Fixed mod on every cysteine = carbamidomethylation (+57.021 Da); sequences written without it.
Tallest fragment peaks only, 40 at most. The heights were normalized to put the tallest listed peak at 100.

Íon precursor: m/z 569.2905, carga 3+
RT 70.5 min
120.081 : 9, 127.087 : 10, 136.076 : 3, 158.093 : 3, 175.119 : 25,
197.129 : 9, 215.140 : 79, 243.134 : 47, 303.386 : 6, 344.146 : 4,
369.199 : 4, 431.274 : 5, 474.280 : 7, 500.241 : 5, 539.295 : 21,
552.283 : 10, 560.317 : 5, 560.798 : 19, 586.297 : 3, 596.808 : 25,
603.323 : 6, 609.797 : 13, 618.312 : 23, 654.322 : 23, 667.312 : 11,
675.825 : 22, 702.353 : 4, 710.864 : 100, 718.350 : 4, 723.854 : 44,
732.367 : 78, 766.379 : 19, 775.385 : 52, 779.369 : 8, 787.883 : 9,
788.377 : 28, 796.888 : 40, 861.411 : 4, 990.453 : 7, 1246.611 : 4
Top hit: IELDDFVRDEAGK(carb)R
Conf.: favoured
Runners-up: none
Neutral mass: 1704.850 Da
Assigned peaks: 120.081 = immonium F; 158.093 = y1-NH3; 175.119 = y1; 215.140 = a2; 243.134 = b2; 344.146 = internal LDD; 474.280 = y4; 552.283 = y9-NH3^2; 560.798 = y9^2; 586.297 = y5-NH3; 603.323 = y5; 609.797 = y10-NH3^2; 618.312 = y10^2; 667.312 = y11-NH3^2; 675.825 = y11^2; 718.350 = y6; 723.854 = y12-NH3^2; 732.367 = y12^2; 766.379 = b13^2; 787.883 = y13-H2O^2; 788.377 = y13-NH3^2; 796.888 = y13^2

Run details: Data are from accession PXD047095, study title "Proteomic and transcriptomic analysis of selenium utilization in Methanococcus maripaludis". Material from Methanococcus maripaludis was analysed. Conditions of this sample: strain: JJ (DSM 2067); genome: CP026606; material: cells; medium: McSe medium. Protein digestion was performed with trypsin. Precursors were fragmented using HCD; instrument: Q Exactive.